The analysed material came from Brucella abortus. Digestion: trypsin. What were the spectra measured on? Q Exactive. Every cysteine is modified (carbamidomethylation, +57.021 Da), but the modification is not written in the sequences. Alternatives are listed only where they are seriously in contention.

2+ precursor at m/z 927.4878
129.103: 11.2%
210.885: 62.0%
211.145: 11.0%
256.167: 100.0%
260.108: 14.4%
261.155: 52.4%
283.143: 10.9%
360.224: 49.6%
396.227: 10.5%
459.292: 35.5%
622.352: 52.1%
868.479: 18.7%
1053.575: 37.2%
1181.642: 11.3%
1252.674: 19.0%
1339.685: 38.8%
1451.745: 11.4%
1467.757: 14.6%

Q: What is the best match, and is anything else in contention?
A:
#1 AALMQSAQGQFVYVVNK 0.99

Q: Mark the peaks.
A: 261.155 -> y2, 360.224 -> y3, 459.292 -> y4, 622.352 -> y5, 868.479 -> y7, 1053.575 -> y9, 1181.642 -> y10, 1252.674 -> y11, 1339.685 -> y12, 1467.757 -> y13, 256.167 -> b3, 129.103 -> y1-H2O, 260.108 -> internal MQ